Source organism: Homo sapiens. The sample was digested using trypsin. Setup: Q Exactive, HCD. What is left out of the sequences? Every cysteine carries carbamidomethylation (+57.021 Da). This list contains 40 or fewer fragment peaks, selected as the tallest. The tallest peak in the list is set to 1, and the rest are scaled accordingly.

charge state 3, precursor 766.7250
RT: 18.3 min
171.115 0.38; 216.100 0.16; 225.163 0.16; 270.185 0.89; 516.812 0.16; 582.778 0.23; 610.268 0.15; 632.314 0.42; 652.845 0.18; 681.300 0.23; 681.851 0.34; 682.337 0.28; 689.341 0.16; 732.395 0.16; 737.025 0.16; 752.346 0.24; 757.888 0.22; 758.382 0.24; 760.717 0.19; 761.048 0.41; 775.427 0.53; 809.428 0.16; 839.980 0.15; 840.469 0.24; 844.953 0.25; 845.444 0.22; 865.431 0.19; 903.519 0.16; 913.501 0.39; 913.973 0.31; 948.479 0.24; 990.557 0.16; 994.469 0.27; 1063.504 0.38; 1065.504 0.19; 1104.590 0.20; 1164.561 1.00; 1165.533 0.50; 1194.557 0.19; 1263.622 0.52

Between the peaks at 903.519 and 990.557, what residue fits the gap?
Between the peaks lies a gap of 87.038, matching serine (S), for which the residue mass is 87.032.

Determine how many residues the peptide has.
21 residues.

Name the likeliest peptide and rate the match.
* TNQEHAALEAENSKGEVETLK 0.99

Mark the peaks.
775.427 (y7); 903.519 (y8); 990.557 (y9); 1104.590 (y10); 652.845 (y12 2+); 809.428 (y15 2+); 844.953 (y16 2+); 216.100 (b2); 610.268 (b5); 681.300 (b6); 752.346 (b7); 865.431 (b8); 994.469 (b9); 1065.504 (b10); 1194.557 (b11); 760.717 (precursor-H2O 3+); 761.048 (precursor-NH3 3+)

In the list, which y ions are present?
y7, y8, y9, y10, y12, y15 and y16.

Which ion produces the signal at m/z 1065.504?
At m/z 1065.504 the ion is b10, which denotes the first 10 residues (TNQEHAALEA), charge 1+.